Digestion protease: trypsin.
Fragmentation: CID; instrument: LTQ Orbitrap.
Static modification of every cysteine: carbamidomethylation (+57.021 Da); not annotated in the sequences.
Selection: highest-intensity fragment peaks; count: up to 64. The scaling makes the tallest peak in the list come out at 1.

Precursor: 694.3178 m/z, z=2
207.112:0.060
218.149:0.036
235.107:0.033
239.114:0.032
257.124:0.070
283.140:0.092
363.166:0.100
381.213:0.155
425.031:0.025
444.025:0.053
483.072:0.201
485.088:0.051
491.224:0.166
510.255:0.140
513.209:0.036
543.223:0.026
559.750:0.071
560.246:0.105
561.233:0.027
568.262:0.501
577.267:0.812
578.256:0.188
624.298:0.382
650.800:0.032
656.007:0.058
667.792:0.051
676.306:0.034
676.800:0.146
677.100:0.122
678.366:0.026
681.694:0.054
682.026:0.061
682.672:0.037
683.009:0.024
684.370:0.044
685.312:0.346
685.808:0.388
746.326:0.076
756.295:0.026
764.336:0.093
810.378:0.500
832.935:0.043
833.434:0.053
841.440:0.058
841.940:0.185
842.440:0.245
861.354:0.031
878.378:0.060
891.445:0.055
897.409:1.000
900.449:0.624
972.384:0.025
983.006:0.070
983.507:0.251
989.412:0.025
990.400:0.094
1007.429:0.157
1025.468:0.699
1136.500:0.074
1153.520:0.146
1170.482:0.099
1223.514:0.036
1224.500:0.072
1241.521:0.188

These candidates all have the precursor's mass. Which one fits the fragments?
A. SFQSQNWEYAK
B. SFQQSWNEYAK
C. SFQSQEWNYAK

Option B: SFQQSWNEYAK. Number of matched b and y ions: 15 for A, 19 for B and 13 for C.

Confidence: high
Peak labels:
  207.11 a2
  218.15 y2
  235.11 b2
  257.12 int. QQ
  363.17 b3
  381.21 y3
  491.22 b4
  510.26 y4
  560.25 b5-18
  561.23 b5-17
  568.26 y9-18^2
  577.27 y9^2
  578.26 b5
  624.30 y5
  650.80 y10^2
  685.31 parent-18^2
  685.81 parent-17^2
  746.33 b6-18
  764.34 b6
  810.38 y6
  861.35 b7-17
  878.38 b7
  897.41 y7
  989.41 b8-18
  990.40 b8-17
  1007.43 b8
  1025.47 y8
  1136.50 y9-17
  1153.52 y9
  1170.48 b9
  1223.51 b10-18
  1224.50 b10-17
  1241.52 b10